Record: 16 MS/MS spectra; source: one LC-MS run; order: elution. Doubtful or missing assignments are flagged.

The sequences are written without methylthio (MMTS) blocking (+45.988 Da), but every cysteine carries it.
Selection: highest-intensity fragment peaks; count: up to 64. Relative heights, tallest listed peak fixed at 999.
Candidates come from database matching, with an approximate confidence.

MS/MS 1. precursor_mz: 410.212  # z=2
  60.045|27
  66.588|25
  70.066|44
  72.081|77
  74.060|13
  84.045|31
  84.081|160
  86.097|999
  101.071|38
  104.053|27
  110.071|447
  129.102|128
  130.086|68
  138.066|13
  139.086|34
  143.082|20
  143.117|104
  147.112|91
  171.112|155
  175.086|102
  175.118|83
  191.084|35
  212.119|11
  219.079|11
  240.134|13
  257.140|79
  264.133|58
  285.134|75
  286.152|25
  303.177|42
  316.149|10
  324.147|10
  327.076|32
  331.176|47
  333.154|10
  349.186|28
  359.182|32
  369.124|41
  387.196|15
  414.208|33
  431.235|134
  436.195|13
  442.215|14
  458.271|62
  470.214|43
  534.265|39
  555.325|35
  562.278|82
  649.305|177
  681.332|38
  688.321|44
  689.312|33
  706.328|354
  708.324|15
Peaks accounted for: 175.118 is y(1) | 303.177 is y(2) | 431.235 is y(3) | 562.278 is y(4) | 649.305 is y(5) | 706.328 is y(6) | 171.112 is b(2) | 286.152 is y(2)-NH3 | 414.208 is y(3)-NH3 | 316.149 is y(5)-H2O 2+ | 688.321 is y(6)-H2O | 240.134 is b(3)-H2O | 143.117 is a(2) | 191.084 is int. SM-CO | 219.079 is int. SM | 60.045 is imm. S | 84.045 is imm. Q-NH3 | 86.097 is imm. L/I | 101.071 is imm. Q | 104.053 is imm. M
Best hit: LGSMQQR, probability 0.99
Monoisotopic mass: 818.4069 Da
Cleavages seen: 6 of 6
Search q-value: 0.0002
Measured neutral mass: 818.409 Da
Stretches of unproven order: none

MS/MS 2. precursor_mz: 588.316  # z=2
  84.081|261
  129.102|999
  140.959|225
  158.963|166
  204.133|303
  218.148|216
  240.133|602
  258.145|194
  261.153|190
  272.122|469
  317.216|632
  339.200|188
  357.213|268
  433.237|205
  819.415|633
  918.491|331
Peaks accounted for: 204.133 is y(2) | 433.237 is y(4) | 819.415 is y(8) | 918.491 is y(9) | 258.145 is b(2) | 357.213 is b(3) | 129.102 is y(1)-H2O | 240.133 is b(2)-H2O | 339.200 is b(3)-H2O | 84.081 is imm. K-NH3
Best hit: EKVTEGVTQGK, probability 0.90
Monoisotopic mass: 1174.6194 Da
Cleavages seen: 4 of 10
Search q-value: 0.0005
Measured neutral mass: 1174.617 Da
Stretches of unproven order: E1-K2, T4-V7, T8-Q9, G10-K11

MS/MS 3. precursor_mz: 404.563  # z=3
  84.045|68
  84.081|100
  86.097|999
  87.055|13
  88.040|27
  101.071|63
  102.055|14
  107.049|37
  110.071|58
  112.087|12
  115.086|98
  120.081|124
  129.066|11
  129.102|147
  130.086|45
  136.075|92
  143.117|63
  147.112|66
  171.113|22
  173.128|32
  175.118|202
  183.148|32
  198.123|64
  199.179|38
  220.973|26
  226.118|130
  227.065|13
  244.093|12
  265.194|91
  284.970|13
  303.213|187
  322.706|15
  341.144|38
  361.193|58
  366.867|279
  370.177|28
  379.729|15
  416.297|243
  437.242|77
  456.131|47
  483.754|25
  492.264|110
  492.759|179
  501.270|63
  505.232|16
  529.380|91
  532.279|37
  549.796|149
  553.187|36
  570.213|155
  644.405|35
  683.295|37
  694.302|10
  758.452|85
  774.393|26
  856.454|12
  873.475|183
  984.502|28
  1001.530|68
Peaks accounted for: 175.118 is y(1) | 303.213 is y(2) | 416.297 is y(3) | 529.380 is y(4) | 265.194 is y(4) 2+ | 644.405 is y(5) | 322.706 is y(5) 2+ | 758.452 is y(6) | 379.729 is y(6) 2+ | 873.475 is y(7) | 437.242 is y(7) 2+ | 1001.530 is y(8) | 501.270 is y(8) 2+ | 549.796 is y(9) 2+ | 366.867 is y(9) 3+ | 683.295 is b(6) | 856.454 is y(7)-NH3 | 984.502 is y(8)-NH3 | 492.264 is y(8)-H2O 2+ | 492.759 is y(8)-NH3 2+ | 183.148 is a(2) | 198.123 is int. PQ-CO | 226.118 is int. PQ | 244.093 is int. QD | 341.144 is int. PQD | 570.213 is int. PQDND | 84.045 is imm. Q-NH3 | 84.081 is imm. K-NH3 | 86.097 is imm. L/I | 87.055 is imm. N | 88.040 is imm. D | 101.071 is imm. Q | 112.087 is imm. R-NH3
Best hit: IPQDNDLIKR, probability 0.99
Monoisotopic mass: 1210.6670 Da
Cleavages seen: 9 of 9
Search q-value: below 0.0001
Measured neutral mass: 1210.667 Da
Stretches of unproven order: none

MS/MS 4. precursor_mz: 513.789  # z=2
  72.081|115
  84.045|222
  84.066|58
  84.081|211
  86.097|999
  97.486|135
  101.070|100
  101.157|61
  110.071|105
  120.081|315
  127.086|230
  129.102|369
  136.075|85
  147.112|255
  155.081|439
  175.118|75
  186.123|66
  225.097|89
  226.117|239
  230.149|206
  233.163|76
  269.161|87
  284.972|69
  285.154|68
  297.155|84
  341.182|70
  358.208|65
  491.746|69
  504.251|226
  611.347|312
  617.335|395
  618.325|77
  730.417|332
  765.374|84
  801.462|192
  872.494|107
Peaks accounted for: 175.118 is y(1) | 504.251 is y(4) | 617.335 is y(5) | 730.417 is y(6) | 801.462 is y(7) | 872.494 is y(8) | 155.081 is b(2) | 226.117 is b(3) | 297.155 is b(4) | 127.086 is a(2) | 269.161 is a(4) | 86.097 is imm. L/I
Best hit: GPAALINNTR, probability 0.99
Monoisotopic mass: 1025.5618 Da
Cleavages seen: 6 of 9
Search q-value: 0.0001
Measured neutral mass: 1025.563 Da
Stretches of unproven order: G1-P2, N7-T9

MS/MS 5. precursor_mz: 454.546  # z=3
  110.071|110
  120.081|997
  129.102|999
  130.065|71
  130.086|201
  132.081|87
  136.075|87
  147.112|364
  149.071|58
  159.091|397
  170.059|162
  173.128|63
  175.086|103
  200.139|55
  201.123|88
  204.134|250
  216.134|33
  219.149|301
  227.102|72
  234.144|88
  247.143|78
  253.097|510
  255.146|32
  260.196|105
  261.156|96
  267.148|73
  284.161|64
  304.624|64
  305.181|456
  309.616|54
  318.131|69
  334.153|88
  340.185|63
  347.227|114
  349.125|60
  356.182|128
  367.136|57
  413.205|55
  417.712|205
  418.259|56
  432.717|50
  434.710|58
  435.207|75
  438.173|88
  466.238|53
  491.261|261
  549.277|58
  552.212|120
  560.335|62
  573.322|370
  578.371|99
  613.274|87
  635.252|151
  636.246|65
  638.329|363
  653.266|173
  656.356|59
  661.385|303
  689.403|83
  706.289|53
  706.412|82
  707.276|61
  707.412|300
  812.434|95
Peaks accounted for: 147.112 is y(1) | 204.134 is y(2) | 305.181 is y(3) | 491.261 is y(4) | 638.329 is y(5) | 367.136 is b(3) | 438.173 is b(4) | 552.212 is b(5) | 653.266 is b(6) | 129.102 is y(1)-H2O | 130.086 is y(1)-NH3 | 349.125 is b(3)-H2O | 635.252 is b(6)-H2O | 318.131 is b(6)-H2O 2+ | 706.289 is b(7)-H2O | 707.276 is b(7)-NH3 | 334.153 is int. FW | 110.071 is imm. H | 120.081 is imm. F | 159.091 is imm. W
Best hit: NDHANTAFWTGK, probability 0.99
Monoisotopic mass: 1360.6160 Da
Cleavages seen: 9 of 11
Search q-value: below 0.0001
Measured neutral mass: 1360.616 Da
Stretches of unproven order: N1-H3

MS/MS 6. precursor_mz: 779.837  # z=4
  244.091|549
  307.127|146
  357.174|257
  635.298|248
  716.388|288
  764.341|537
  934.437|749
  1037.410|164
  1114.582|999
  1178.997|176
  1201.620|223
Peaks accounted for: 635.298 is y(5) | 764.341 is y(6) | 934.437 is y(8) | 1178.997 is y(19) 2+
Best hit: TTQSIDNPWENDRDHEEDGIEETTER, probability 0.60
Measured neutral mass: 3115.319 Da

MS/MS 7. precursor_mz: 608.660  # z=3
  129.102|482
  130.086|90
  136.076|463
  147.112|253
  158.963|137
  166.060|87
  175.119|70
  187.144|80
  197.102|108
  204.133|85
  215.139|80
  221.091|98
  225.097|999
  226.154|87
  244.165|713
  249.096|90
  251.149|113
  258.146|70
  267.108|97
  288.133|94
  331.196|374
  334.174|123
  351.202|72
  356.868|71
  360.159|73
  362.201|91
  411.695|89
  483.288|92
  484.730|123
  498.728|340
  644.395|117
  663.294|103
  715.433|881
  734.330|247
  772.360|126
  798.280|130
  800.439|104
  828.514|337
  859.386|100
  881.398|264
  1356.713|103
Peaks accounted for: 147.112 is y(1) | 244.165 is y(2) | 331.196 is y(3) | 644.395 is y(6) | 715.433 is y(7) | 828.514 is y(8) | 483.288 is y(9) 2+ | 800.439 is y(14) 2+ | 225.097 is b(2) | 859.386 is b(7) | 498.728 is b(8) 2+ | 129.102 is y(1)-H2O | 130.086 is y(1)-NH3 | 226.154 is y(2)-H2O | 197.102 is a(2) | 187.144 is int. TL-CO | 215.139 is int. TL | 249.096 is int. EH-H2O | 251.149 is int. HI | 267.108 is int. EH | 136.076 is imm. Y
Best hit: SHKDYVEHIATLVSPK, probability 0.99
Monoisotopic mass: 1822.9577 Da
Cleavages seen: 8 of 15
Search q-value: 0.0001
Measured neutral mass: 1822.958 Da
Stretches of unproven order: S1-H2, K3-E7, T11-V13

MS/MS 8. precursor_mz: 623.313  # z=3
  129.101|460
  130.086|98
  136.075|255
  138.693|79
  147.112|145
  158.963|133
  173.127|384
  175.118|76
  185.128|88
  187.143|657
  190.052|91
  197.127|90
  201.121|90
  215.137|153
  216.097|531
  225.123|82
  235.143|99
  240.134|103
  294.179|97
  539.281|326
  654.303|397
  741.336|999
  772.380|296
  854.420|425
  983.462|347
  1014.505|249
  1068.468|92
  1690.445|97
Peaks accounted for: 147.112 is y(1) | 294.179 is y(2) | 539.281 is y(5) | 654.303 is y(6) | 741.336 is y(7) | 854.420 is y(8) | 983.462 is y(9) | 216.097 is b(2) | 772.380 is b(7) | 1014.505 is b(9) | 129.101 is y(1)-H2O | 130.086 is y(1)-NH3 | 173.127 is int. LS-CO | 201.121 is int. LS
Best hit: SQLEKGEIELSDGSTFK, probability 0.99
Monoisotopic mass: 1866.9211 Da
Cleavages seen: 9 of 16
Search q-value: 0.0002
Measured neutral mass: 1866.917 Da
Stretches of unproven order: S1-Q2, L3-E7, G13-T15

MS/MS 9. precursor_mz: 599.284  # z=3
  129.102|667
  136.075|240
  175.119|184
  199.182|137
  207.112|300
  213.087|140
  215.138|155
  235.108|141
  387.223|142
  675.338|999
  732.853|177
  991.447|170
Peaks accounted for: 175.119 is y(1) | 675.338 is y(6) | 732.853 is y(12) 2+ | 235.108 is b(2) | 207.112 is a(2) | 213.087 is int. PD
Best hit: FSPDFKDFHGSEINR, probability 0.90
Monoisotopic mass: 1794.8325 Da
Cleavages seen: 4 of 14
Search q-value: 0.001
Measured neutral mass: 1794.830 Da
Stretches of unproven order: F1-S2, D4-H9, G10-N14

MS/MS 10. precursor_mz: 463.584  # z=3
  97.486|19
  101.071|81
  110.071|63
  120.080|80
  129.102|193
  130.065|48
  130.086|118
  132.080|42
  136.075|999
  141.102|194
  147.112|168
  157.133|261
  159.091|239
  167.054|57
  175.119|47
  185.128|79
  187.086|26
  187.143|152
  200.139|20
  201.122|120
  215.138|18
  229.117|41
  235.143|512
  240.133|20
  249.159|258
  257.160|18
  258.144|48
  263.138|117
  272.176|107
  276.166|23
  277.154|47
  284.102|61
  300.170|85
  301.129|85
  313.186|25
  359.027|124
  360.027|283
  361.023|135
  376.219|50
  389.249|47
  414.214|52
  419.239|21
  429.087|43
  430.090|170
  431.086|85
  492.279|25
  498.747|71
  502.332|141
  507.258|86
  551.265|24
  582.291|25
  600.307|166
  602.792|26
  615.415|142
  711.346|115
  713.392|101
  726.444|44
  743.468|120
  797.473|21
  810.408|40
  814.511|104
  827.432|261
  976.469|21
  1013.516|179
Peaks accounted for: 147.112 is y(1) | 600.307 is y(5) | 713.392 is y(6) | 827.432 is y(7) | 414.214 is y(7) 2+ | 263.138 is b(2) | 376.219 is b(3) | 1013.516 is b(8) | 507.258 is b(8) 2+ | 129.102 is y(1)-H2O | 130.086 is y(1)-NH3 | 257.160 is y(2)-H2O | 258.144 is y(2)-NH3 | 582.291 is y(5)-H2O | 810.408 is y(7)-NH3 | 498.747 is b(8)-NH3 2+ | 235.143 is a(2) | 249.159 is int. YI-CO | 272.176 is int. IW-CO | 277.154 is int. YI | 300.170 is int. IW | 301.129 is int. WN | 101.071 is imm. Q | 110.071 is imm. H | 136.075 is imm. Y | 159.091 is imm. W
Best hit: VYIWNIHSTQK, probability 0.99
Monoisotopic mass: 1387.7248 Da
Cleavages seen: 7 of 10
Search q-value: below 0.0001
Measured neutral mass: 1387.730 Da
Stretches of unproven order: V1-Y2, H7-S8, T9-Q10

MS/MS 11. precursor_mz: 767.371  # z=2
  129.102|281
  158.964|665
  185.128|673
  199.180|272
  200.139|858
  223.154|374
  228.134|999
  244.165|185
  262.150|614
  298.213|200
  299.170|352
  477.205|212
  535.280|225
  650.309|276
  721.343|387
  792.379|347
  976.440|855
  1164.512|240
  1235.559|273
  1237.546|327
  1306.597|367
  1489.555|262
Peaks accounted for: 262.150 is y(2) | 1164.512 is y(11) | 1235.559 is y(12) | 1306.597 is y(13) | 228.134 is b(2) | 299.170 is b(3) | 200.139 is a(2) | 185.128 is int. IA
Best hit: NIAAGGVSMNELDSR, probability 0.90
Monoisotopic mass: 1532.7253 Da
Cleavages seen: 4 of 14
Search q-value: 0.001
Measured neutral mass: 1532.727 Da
Stretches of unproven order: N1-I2, G5-D13, S14-R15

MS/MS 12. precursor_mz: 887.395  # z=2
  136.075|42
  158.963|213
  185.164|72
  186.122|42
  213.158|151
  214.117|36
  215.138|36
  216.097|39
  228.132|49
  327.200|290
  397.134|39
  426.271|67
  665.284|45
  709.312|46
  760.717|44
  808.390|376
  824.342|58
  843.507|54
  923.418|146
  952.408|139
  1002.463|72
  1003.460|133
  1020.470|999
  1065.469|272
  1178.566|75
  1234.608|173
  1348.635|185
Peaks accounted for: 824.342 is y(7) | 952.408 is y(8) | 1178.566 is y(10) | 1065.469 is b(9) | 136.075 is imm. Y
Best hit: ETDSYLLQDMNTTDK, probability 0.90
Monoisotopic mass: 1772.7775 Da
Cleavages seen: 4 of 14
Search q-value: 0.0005
Measured neutral mass: 1772.775 Da
Stretches of unproven order: E1-Y5, M10-K15

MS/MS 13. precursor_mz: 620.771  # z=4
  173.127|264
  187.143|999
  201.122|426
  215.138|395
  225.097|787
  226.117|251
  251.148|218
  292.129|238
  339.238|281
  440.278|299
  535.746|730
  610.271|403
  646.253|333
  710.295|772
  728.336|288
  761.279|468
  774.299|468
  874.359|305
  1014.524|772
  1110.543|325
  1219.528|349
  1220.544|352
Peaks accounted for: 774.299 is y(6) | 225.097 is b(2) | 1219.528 is b(10) | 610.271 is b(10) 2+ | 710.295 is y(6)-CH4SO | 874.359 is b(7)-H2O
Best hit: SHTCFNRVDLPQYVDYDSM[Oxidation]K, probability 0.60
Measured neutral mass: 2479.055 Da

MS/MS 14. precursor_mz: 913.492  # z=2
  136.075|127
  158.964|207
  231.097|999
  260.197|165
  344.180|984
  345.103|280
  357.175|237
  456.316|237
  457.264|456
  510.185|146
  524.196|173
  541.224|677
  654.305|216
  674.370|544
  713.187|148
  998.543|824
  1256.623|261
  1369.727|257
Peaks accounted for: 260.197 is y(2) | 674.370 is y(6) | 998.543 is y(9) | 1256.623 is y(11) | 1369.727 is y(12) | 231.097 is b(2) | 344.180 is b(3) | 457.264 is b(4)
Best hit: TEILIEEPLNPTTDIK, probability 0.90
Monoisotopic mass: 1824.9721 Da
Cleavages seen: 7 of 15
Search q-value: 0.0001
Measured neutral mass: 1824.969 Da
Stretches of unproven order: T1-E2, P8-N10, P11-D14, I15-K16

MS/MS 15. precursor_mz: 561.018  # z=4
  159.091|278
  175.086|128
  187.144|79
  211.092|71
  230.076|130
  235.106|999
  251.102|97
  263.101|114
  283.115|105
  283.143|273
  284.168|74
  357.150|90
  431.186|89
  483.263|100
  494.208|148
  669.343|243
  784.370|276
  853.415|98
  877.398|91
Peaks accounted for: 284.168 is y(2) | 483.263 is y(4) | 669.343 is y(5) | 784.370 is y(6) | 263.101 is b(2) | 235.106 is a(2) | 230.076 is int. DN | 159.091 is imm. W
Best hit: DFDNFINHNLNLDWAQHK, probability 0.90
Monoisotopic mass: 2240.0399 Da
Cleavages seen: 5 of 17
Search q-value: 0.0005
Measured neutral mass: 2240.043 Da
Stretches of unproven order: D1-F2, D3-L12, A15-Q16, H17-K18

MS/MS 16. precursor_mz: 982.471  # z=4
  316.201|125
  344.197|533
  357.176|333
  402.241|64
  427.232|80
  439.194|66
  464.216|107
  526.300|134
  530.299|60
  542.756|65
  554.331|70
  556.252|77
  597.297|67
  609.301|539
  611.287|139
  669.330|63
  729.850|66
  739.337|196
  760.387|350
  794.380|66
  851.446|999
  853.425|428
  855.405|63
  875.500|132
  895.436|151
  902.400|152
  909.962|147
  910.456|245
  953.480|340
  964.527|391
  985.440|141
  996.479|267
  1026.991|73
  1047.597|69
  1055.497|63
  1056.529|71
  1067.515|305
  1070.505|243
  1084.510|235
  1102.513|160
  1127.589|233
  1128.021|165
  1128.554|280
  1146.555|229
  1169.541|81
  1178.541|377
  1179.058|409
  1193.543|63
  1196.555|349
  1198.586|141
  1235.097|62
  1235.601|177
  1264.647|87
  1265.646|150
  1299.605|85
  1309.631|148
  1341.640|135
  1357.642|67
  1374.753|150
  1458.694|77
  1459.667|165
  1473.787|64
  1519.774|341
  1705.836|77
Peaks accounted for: 402.241 is y(3) | 530.299 is y(4) | 851.446 is y(7) | 964.527 is y(8) | 1127.589 is y(9) | 1264.647 is y(10) | 1519.774 is y(13) | 760.387 is y(13) 2+ | 1705.836 is y(15) | 853.425 is y(15) 2+ | 909.962 is y(16) 2+ | 953.480 is y(17) 2+ | 1026.991 is y(18) 2+ | 1070.505 is y(19) 2+ | 1128.021 is y(20) 2+ | 1178.541 is y(21) 2+ | 1235.097 is y(22) 2+ | 1299.605 is y(23) 2+ | 464.216 is b(4) | 611.287 is b(5) | 739.337 is b(6) | 902.400 is b(7) | 1102.513 is b(9) | 1458.694 is b(12) | 1146.555 is y(21)-CH4SO 2+ | 1169.541 is y(21)-H2O 2+ | 985.440 is b(8)-H2O | 1084.510 is b(9)-H2O | 1198.586 is b(10)-NH3 | 357.176 is int. LNE | 439.194 is int. FQY | 556.252 is int. PSAHY | 669.330 is int. PSAHYL | 910.456 is y(16) 2+ isotope | 1235.601 is y(22) 2+ isotope
Best hit: FTSQFQYTVLNEITDSM[Oxidation]SLGEPSAHYLPSHQLNR, probability 0.99
Monoisotopic mass: 3925.8581 Da
Cleavages seen: 21 of 33
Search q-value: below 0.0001
Measured neutral mass: 3925.855 Da
Stretches of unproven order: F1-Q4, T8-V9, L10-N11, G20-E21, P22-A24, P28-H30, L32-R34

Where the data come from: Sample: Saccharomyces cerevisiae. Sample conditions: material: whole cell lysate, affinity pulldown eluate; medium: YPD; time: mid-exponential phase. The protease here was trypsin. The instrument in this experiment was Q Exactive.